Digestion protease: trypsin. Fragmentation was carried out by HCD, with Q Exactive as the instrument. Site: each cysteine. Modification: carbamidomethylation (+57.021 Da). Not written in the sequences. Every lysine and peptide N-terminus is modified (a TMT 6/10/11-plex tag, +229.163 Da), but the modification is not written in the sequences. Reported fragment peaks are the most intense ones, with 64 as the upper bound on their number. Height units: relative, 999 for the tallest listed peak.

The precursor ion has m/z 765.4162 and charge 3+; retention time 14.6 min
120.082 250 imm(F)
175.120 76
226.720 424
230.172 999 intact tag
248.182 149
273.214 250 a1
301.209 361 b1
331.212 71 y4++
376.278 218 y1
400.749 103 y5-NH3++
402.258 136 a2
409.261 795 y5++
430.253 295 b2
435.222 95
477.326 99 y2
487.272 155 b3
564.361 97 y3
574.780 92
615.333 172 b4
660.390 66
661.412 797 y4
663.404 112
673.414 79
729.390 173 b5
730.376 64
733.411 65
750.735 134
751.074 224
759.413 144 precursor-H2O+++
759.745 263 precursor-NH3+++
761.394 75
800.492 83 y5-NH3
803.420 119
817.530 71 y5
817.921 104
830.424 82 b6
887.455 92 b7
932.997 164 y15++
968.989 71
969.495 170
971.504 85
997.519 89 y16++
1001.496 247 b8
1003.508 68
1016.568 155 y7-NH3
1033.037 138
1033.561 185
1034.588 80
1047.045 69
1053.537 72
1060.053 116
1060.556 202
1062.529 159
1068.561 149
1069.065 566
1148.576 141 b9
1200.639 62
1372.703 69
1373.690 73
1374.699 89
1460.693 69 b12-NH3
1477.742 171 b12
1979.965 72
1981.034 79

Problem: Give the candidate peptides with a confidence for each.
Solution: AEGQNTGNFLTDRPSTK (confidence 90%); alternatively AEGQNTGNFITDRPSTK (confidence 10%)
I/L variants: identical fragment masses.